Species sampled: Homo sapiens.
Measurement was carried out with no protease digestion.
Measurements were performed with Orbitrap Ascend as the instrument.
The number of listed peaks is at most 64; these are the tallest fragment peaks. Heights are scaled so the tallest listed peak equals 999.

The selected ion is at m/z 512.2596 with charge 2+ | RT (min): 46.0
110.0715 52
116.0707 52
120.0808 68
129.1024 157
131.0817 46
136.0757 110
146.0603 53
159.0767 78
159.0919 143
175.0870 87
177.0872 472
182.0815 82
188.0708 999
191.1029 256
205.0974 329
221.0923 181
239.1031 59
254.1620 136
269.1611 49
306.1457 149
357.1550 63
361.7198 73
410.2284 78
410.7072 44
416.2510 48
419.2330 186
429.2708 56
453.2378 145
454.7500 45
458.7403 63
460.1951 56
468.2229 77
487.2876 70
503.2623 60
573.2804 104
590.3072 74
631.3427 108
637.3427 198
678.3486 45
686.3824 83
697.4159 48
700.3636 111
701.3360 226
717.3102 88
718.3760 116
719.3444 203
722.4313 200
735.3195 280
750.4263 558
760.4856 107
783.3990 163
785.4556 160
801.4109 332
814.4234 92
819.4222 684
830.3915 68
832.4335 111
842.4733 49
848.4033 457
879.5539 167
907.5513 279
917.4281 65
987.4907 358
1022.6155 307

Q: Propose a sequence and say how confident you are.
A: KSSIAGSSTW
How sure: very high, 99%

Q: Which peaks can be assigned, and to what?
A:
159.0919  W immonium
205.0974  y1
306.1457  y2
416.2510  b4
487.2876  b5
631.3427  b7
700.3636  b8-H2O
718.3760  b8
801.4109  b9-H2O
819.4222  b9